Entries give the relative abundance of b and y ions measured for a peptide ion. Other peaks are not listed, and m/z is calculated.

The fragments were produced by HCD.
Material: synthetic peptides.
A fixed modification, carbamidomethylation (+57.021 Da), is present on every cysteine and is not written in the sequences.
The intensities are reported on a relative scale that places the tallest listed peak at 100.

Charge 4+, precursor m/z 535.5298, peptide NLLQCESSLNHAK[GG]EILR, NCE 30
175.119	17	y1
228.134	57	b2
288.203	11	y2
341.218	41	b3
401.287	9	y3
422.256	3	y6²⁺
432.246	2	y10³⁺
461.256	4	y11³⁺
469.277	18	b4
490.785	27	y7²⁺
530.330	14	y4
547.807	39	y8²⁺
604.349	27	y9²⁺
629.308	13	b5
647.865	67	y10²⁺
691.381	100	y11²⁺
755.902	15	y12²⁺
758.350	3	b6
772.468	23	y5
835.918	19	y13²⁺
843.505	23	y6
980.564	8	y7
1094.607	5	y8

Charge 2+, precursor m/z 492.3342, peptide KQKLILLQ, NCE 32
147.076	100	y1
257.161	4	b2
260.160	38	y2
306.216	4	b5²⁺
362.758	4	b6²⁺
373.245	2	y3
385.256	6	b3
498.340	12	b4
611.424	26	b5
724.508	42	b6
727.508	5	y6
837.592	26	b7
855.566	5	y7

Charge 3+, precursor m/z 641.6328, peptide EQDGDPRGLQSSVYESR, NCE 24
258.108	6	b2
262.151	5	y2
277.632	2	y4²⁺
327.166	2	y5²⁺
391.194	4	y3
414.198	2	y7²⁺
478.228	2	y8²⁺
545.184	4	b5
554.257	26	y4
641.331	47	y11²⁺
653.325	10	y5
689.857	100	y12²⁺
740.357	9	y6
747.371	3	y13²⁺
775.882	9	y14²⁺
827.389	17	y7
833.395	42	y15²⁺
955.448	3	y8

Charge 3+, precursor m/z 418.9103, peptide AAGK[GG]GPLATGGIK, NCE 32
143.081	31	b2
147.113	27	y1
200.103	4	b3
221.624	1	b4²⁺
238.147	4	y5²⁺
250.135	1	b5²⁺
260.197	9	y2
298.661	2	b6²⁺
317.218	12	y3
355.203	2	b7²⁺
374.240	46	y4
378.734	5	y8²⁺
442.241	7	b4
475.287	67	y5
499.262	18	b5
528.314	22	y10²⁺
546.325	100	y6
556.825	2	y11²⁺
592.343	2	y12²⁺
596.315	3	b6
659.409	28	y7
709.399	8	b7
756.461	27	y8
780.436	2	b8
813.483	67	y9

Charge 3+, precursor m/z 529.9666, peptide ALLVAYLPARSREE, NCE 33
185.128	26	b2
298.213	13	b3
397.281	1	b4
422.717	3	y7²⁺
479.259	5	y8²⁺
560.791	23	y9²⁺
596.309	100	y10²⁺
645.844	95	y11²⁺
702.386	86	y12²⁺
758.928	3	y13²⁺
844.427	2	y7

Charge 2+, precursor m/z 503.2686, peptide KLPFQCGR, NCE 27
175.119	1	y1
242.186	15	b2
382.679	69	y6²⁺
392.171	2	y3
439.221	10	y7²⁺
520.230	7	y4
667.298	6	y5
764.351	100	y6
877.435	11	y7

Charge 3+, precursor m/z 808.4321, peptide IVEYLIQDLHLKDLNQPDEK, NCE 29
147.113	6	y1
213.160	74	b2
276.155	19	y2
342.202	37	b3
488.235	42	y4
505.266	20	b4
616.294	3	y5
618.350	9	b5
668.846	7	y11²⁺
725.388	14	y12²⁺
730.337	7	y6
782.902	11	y13²⁺
843.421	12	y7
846.931	27	y14²⁺
903.473	68	y15²⁺
958.448	11	y8
960.015	49	y16²⁺
1041.547	54	y17²⁺
1086.543	13	y9
1106.068	100	y18²⁺
1155.602	14	y19²⁺
1199.627	9	y10
1336.686	8	y11
1449.770	5	y12
1564.797	4	y13

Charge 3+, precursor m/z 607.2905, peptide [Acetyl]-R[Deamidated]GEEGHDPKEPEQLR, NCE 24
200.103	12	b1
321.682	2	y5²⁺
498.777	100	y8²⁺
556.291	1	y9²⁺
589.757	3	b10²⁺
642.357	9	y5
653.331	3	y11²⁺
717.852	4	y12²⁺
771.400	5	y6
782.374	2	y13²⁺
810.884	59	y14²⁺
824.317	29	b7
996.547	2	y8

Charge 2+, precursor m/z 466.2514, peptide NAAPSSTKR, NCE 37
175.119	17	y1
186.087	36	b2
257.124	14	b3
289.666	1	y5²⁺
303.214	2	y2
338.193	22	y6²⁺
373.711	4	y7²⁺
404.262	2	y3
491.294	7	y4
578.326	19	y5
675.378	100	y6
746.416	21	y7
817.453	3	y8

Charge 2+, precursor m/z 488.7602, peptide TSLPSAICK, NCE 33
147.113	7	y1
189.087	27	b2
307.143	43	y2
338.178	48	y6²⁺
394.720	4	y7²⁺
420.228	13	y3
438.236	2	y8²⁺
491.265	12	y4
578.297	25	y5
675.349	100	y6
788.433	9	y7
875.466	2	y8

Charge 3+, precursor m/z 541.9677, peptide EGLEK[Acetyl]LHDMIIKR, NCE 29
175.119	15	y1
187.071	6	b2
208.653	2	y3²⁺
265.195	1	y4²⁺
300.155	8	b3
303.214	5	y2
330.715	10	y5²⁺
388.228	5	y6²⁺
416.298	12	y3
456.758	43	y7²⁺
513.300	65	y8²⁺
529.382	10	y4
598.353	100	y9²⁺
660.423	7	y5
662.874	90	y10²⁺
719.416	22	y11²⁺
725.392	1	b12²⁺
747.927	21	y12²⁺
775.449	17	y6
912.508	9	y7
1025.592	3	y8

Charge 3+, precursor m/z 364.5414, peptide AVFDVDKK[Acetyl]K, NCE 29
147.113	23	y1
171.113	30	b2
223.160	3	y3²⁺
280.674	3	y4²⁺
317.218	61	y2
330.208	38	y5²⁺
387.721	52	y6²⁺
445.313	39	y3
461.256	100	y7²⁺
510.790	9	y8²⁺
560.340	71	y4
659.409	77	y5
774.436	81	y6
921.504	11	y7